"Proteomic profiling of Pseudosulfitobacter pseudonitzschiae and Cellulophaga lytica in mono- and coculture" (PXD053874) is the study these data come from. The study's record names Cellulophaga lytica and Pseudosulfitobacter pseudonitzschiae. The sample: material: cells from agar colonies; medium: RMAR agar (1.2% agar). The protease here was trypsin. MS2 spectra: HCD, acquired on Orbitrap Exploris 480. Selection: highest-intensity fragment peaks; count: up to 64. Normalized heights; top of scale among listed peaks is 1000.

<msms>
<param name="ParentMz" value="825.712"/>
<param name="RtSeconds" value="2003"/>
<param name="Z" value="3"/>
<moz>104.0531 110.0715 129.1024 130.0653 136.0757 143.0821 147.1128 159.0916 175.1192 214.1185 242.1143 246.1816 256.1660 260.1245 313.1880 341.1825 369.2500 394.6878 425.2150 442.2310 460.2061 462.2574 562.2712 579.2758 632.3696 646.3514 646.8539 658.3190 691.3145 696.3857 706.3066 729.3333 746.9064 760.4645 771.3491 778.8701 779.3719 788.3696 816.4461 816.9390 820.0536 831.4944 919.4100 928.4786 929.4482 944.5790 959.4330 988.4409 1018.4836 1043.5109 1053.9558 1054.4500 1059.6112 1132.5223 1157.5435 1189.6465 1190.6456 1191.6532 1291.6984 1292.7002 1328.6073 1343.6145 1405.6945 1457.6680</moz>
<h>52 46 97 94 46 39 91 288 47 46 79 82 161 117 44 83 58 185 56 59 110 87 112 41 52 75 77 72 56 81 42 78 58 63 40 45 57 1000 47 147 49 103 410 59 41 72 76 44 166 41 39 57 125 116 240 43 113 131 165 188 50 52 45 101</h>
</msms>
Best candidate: AALLMSHGFNDWNVMPEHSYR
Probability: 90%
Modifications: none
Elemental formula: C110H159N31O31S2
Calculated mass: 2474.1260 Da
Intensity explained: 58%
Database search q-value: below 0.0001
Precursor neutral mass: 2474.114 Da
Fragment annotation: 104.0531 = imm(M), 110.0715 = imm(H), 136.0757 = imm(Y), 143.0821 = b2, 159.0916 = imm(W), 175.1192 = y1, 214.1185 = int NV, 256.1660 = b3, 369.2500 = b4, 394.6878 = y6(2+), 425.2150 = y3, 460.2061 = y7(2+), 562.2712 = y4, 579.2758 = b11(2+), 691.3145 = y5, 729.3333 = b13(2+), 771.3491 = y6-17, 778.8701 = b14(2+), 779.3719 = b14(2+)+i, 788.3696 = y6, 919.4100 = y7, 928.4786 = b9, 988.4409 = y16(2+), 1018.4836 = y8, 1053.9558 = y17(2+), 1054.4500 = y17(2+)+i, 1132.5223 = y9, 1157.5435 = b11, 1343.6145 = b12, 1457.6680 = b13
Probable second peptide in the scan: TGTVTMDIAKAVSEVK [z=2] - 147.1128 = y1, 246.1816 = y2, 260.1245 = b3, 462.2574 = y4, 706.3066 = b7, 831.4944 = y8, 944.5790 = y9, 1059.6112 = y10, 1190.6456 = y11, 1291.6984 = y12